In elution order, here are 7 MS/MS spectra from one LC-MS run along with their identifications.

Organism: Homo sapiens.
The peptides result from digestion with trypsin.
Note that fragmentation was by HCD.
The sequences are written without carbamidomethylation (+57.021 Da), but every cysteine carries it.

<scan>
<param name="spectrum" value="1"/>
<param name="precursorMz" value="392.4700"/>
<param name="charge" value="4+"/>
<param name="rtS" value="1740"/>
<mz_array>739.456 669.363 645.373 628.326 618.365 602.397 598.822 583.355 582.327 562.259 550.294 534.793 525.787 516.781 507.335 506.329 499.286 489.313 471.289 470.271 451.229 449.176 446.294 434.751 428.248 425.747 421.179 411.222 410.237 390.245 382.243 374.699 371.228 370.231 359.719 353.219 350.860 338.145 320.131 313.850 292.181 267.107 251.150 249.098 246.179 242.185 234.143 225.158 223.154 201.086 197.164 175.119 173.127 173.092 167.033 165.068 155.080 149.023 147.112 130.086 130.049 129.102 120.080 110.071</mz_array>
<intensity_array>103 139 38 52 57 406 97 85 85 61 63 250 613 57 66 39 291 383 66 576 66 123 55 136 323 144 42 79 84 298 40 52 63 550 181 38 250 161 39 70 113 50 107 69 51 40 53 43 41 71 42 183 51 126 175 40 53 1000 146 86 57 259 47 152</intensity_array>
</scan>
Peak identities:
- immonium H, 110.071
- internal AE-CO, 173.092
- y1+, 175.119
- internal AE, 201.086
- internal HL-CO, 223.154
- b2-NH3+, 225.158
- b2+, 242.185
- internal EH-H2O, 249.098
- internal HL, 251.150
- internal EH, 267.107
- y8+++, 313.850
- internal AEH, 338.145
- b3-H2O+, 353.219
- y6++, 370.231
- b3+, 371.228
- y3+, 390.245
- b4-H2O+, 410.237
- b4-NH3+, 411.222
- y7-H2O++, 425.747
- b4+, 428.248
- y7++, 434.751
- internal AEHL, 451.229
- y8++, 470.271
- a5+, 471.289
- y4+, 489.313
- b5+, 499.286
- y9-H2O++, 525.787
- y9++, 534.793
- y11++, 598.822
- y5+, 602.397
- b6+, 628.326
- y6+, 739.456
Possible sequences:
1. KLEGAEAEHLVSKR - 0.99
Molecular formula: C67H115N21O22
Calculated monoisotopic mass: 1565.8526 Da
Explained intensity: 61%
Backbone bonds with an ion: 11 of 13
Residues whose order the peaks leave open: K1-L2, S12-K13

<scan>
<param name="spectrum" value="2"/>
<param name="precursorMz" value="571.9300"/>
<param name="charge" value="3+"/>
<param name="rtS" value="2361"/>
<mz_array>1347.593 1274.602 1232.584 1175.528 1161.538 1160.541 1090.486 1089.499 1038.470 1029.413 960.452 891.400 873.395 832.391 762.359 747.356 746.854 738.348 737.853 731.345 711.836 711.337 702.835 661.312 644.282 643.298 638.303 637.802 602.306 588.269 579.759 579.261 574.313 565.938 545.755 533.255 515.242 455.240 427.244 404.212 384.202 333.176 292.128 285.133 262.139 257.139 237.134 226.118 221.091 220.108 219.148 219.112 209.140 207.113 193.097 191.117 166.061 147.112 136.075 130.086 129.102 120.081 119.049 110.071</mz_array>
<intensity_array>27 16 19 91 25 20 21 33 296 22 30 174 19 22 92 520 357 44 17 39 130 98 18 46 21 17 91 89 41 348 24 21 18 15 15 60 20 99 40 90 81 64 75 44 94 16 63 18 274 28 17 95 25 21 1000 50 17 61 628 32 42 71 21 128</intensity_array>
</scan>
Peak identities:
- immonium H, 110.071
- immonium F, 120.081
- y1-H2O+, 129.102
- y1-NH3+, 130.086
- immonium Y, 136.075
- y1+, 147.112
- internal AF-CO, 191.117
- a2+, 193.097
- internal VH-CO, 209.140
- internal AF, 219.112
- b2+, 221.091
- internal VH, 237.134
- internal HF-CO, 257.139
- y2+, 262.139
- internal HF, 285.133
- b3+, 292.128
- y3+, 333.176
- internal FVH, 384.202
- y4+, 404.212
- internal AFVH, 455.240
- y5-H2O+, 515.242
- y5+, 533.255
- y10-H2O++, 579.261
- y10-NH3++, 579.759
- y10++, 588.269
- y11++, 637.802
- y11++ 13C, 638.303
- y6-H2O+, 643.298
- y6-NH3+, 644.282
- y6+, 661.312
- y12++, 711.337
- y12++ 13C, 711.836
- y13-H2O++, 737.853
- y13-NH3++, 738.348
- y13++, 746.854
- y13++ 13C, 747.356
- y7+, 762.359
- y8-H2O+, 873.395
- y8+, 891.400
- y9+, 1038.470
- y10+, 1175.528
- y11+, 1274.602
Possible sequences:
1. GYAFVHFETQEAADK at M+1 - 0.90
Molecular formula: C78H109N19O25
Calculated monoisotopic mass: 1711.7842 Da
Explained intensity: 91%
Backbone bonds with an ion: 13 of 14
Residues whose order the peaks leave open: G1-Y2

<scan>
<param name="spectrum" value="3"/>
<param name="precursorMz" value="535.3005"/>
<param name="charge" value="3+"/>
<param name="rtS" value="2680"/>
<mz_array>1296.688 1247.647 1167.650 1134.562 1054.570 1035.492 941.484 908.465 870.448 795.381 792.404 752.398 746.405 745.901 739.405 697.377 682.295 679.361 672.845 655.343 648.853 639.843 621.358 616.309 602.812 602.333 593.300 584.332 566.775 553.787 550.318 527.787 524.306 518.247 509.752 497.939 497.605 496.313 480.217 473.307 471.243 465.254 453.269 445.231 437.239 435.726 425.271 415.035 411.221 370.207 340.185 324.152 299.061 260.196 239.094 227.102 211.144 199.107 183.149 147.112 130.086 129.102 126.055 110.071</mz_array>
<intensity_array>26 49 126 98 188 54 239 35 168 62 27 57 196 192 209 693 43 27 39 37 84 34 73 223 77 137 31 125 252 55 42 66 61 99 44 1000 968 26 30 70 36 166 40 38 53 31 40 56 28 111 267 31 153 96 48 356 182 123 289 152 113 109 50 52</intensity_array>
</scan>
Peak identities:
- immonium H, 110.071
- y1-H2O+, 129.102
- y1-NH3+, 130.086
- y1+, 147.112
- a2+, 183.149
- b2+, 211.144
- y2+, 260.196
- internal PPE, 324.152
- internal PEI, 340.185
- y6++, 370.207
- y7++, 435.726
- b4+, 437.239
- internal PEIL, 453.269
- y12+++, 465.254
- y8++, 471.243
- y4+, 473.307
- internal HENV, 480.217
- y13+++, 497.605
- y13+++ 13C, 497.939
- internal PEILA, 524.306
- y9++, 527.787
- b5+, 550.318
- y10++, 584.332
- internal PPEILA, 621.358
- y11-H2O++, 639.843
- y11++, 648.853
- internal PEILAM, 655.343
- b12++, 672.845
- y12++, 697.377
- y6+, 739.405
- y13++, 745.901
- y13++ 13C, 746.405
- y7+, 870.448
- y8+, 941.484
- y9+, 1054.570
- y10+, 1167.650
- y11+, 1296.688
Possible sequences:
1. IPPEILAMHENVLK - 0.99
Molecular formula: C73H122N18O20S
Calculated monoisotopic mass: 1602.8803 Da
Explained intensity: 74%
Backbone bonds with an ion: 11 of 13
Residues whose order the peaks leave open: H9-E10, N11-V12

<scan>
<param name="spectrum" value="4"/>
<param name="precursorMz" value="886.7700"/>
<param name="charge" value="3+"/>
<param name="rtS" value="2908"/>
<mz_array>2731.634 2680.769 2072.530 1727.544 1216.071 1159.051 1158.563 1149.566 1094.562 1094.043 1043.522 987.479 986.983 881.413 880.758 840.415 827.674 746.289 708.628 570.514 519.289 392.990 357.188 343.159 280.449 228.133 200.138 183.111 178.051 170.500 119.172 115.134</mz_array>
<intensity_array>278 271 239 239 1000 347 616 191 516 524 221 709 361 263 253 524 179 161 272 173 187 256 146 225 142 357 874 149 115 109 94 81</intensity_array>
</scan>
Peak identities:
- a2+, 200.138
- b2+, 228.133
- b3+, 343.159
- y5+, 519.289
- y8+, 840.415
- precursor-H2O+++, 880.758
- y17++, 986.983
- y9+, 987.479
- y18++, 1043.522
- y19++, 1094.043
- y20-H2O++, 1149.566
- y20++, 1158.563
- y21++, 1216.071
Possible sequences:
1. NLDETINDEKLKEEFSSFGSISR - 0.90
Molecular formula: C114H180N30O43
Calculated monoisotopic mass: 2657.2821 Da
Explained intensity: 60%
Backbone bonds with an ion: 8 of 22
Residues whose order the peaks leave open: N1-L2, N7-E14, S16-F18, G19-R23

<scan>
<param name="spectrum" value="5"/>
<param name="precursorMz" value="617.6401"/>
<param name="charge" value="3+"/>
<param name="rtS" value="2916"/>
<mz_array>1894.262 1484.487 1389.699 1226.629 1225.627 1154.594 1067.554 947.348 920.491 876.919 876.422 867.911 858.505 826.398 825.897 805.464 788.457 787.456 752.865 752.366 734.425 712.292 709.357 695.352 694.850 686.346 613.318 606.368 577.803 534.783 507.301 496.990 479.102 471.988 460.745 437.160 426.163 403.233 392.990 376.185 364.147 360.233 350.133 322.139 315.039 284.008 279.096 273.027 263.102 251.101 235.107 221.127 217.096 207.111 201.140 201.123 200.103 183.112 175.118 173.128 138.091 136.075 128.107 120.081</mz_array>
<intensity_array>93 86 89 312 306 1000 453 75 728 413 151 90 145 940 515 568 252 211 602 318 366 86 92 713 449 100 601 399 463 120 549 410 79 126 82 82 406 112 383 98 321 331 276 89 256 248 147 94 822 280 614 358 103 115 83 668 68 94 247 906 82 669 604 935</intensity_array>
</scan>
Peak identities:
- immonium F, 120.081
- immonium Y, 136.075
- a2+, 173.128
- y1+, 175.118
- b2-H2O+, 183.112
- internal AQ, 200.103
- b2+, 201.123
- internal YA-CO, 207.111
- internal YA, 235.107
- internal DY-CO, 251.101
- internal FD, 263.102
- internal DY, 279.096
- internal YAS, 322.139
- internal DYA, 350.133
- y3+, 360.233
- internal TFD, 364.147
- y7++, 403.233
- internal FDY, 426.163
- y8++, 460.745
- y4+, 507.301
- y10++, 577.803
- y5+, 606.368
- y11++, 613.318
- y12-NH3++, 686.346
- y12++, 694.850
- y12++ 13C, 695.352
- y6+, 734.425
- y13++, 752.366
- y7+, 805.464
- y14++, 825.897
- y14++ 13C, 826.398
- y15-NH3++, 867.911
- y15++, 876.422
- y8+, 920.491
- y9+, 1067.554
- y10+, 1154.594
- y11+, 1225.627
- y11+ 13C, 1226.629
Possible sequences:
1. VTFDYASFDAQVFGKR - 0.99
Molecular formula: C86H123N21O25
Calculated monoisotopic mass: 1849.8999 Da
Explained intensity: 75%
Backbone bonds with an ion: 14 of 15
Residues whose order the peaks leave open: G14-K15

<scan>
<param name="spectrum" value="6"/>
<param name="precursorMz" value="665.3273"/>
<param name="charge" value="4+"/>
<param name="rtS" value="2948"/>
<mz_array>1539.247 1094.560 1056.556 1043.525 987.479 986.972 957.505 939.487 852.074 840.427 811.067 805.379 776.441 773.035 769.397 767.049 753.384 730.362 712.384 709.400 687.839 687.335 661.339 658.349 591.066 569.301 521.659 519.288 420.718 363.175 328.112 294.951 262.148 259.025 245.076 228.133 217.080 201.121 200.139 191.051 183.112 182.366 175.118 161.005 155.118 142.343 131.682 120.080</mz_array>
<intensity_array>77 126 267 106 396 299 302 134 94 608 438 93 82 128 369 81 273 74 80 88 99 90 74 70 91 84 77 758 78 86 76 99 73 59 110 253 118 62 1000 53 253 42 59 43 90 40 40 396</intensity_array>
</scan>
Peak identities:
- immonium F, 120.080
- y1+, 175.118
- internal SI-H2O, 183.112
- a2+, 200.139
- internal SI, 201.121
- internal DE-CO, 217.080
- b2+, 228.133
- internal DE, 245.076
- y2+, 262.148
- y8++, 420.718
- y5+, 519.288
- y12++, 687.335
- y12++ 13C, 687.839
- y7+, 753.384
- y21+++, 811.067
- y8+, 840.427
- y17++, 986.972
- y9+, 987.479
- y18++, 1043.525
Possible sequences:
1. NLDETINDEKLKEEFSSFGSISR - 0.90
Molecular formula: C114H180N30O43
Calculated monoisotopic mass: 2657.2821 Da
Explained intensity: 64%
Backbone bonds with an ion: 10 of 22
Residues whose order the peaks leave open: N1-L2, D3-T5, N7-L11, K12-E14, S17-F18, G19-I21

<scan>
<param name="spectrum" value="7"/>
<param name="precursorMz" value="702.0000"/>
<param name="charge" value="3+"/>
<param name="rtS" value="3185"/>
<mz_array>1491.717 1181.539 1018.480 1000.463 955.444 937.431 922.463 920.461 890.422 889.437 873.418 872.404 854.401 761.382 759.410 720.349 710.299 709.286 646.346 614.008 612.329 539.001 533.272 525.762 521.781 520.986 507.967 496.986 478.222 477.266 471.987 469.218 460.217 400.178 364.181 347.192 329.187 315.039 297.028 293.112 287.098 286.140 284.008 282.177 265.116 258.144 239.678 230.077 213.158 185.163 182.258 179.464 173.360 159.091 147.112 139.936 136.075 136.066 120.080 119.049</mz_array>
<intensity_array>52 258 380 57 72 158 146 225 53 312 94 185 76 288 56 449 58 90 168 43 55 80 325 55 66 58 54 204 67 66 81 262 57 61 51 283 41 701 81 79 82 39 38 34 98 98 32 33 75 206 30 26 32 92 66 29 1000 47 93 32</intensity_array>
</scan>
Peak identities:
- immonium F, 120.080
- immonium Y, 136.075
- y1+, 147.112
- immonium W, 159.091
- a2+, 185.163
- b2+, 213.158
- internal ND, 230.077
- y2-H2O+, 258.144
- internal YE-CO, 265.116
- internal DGL, 286.140
- internal NDG, 287.098
- internal YE, 293.112
- y3+, 347.192
- internal INDG, 400.178
- y4+, 533.272
- b6+, 612.329
- y5+, 646.346
- b7+, 759.410
- y6+, 761.382
- y7-NH3+, 872.404
- y7+, 889.437
- b8+, 922.463
- y8-H2O+, 1000.463
- y8+, 1018.480
- y9+, 1181.539
Possible sequences:
1. VINDGLFYYEQDLWAEK at M+1 - 0.85
Molecular formula: C99H139N21O30
Calculated monoisotopic mass: 2101.9997 Da
Explained intensity: 56%
Backbone bonds with an ion: 11 of 16
Residues whose order the peaks leave open: V1-I2, N3-L6, A15-E16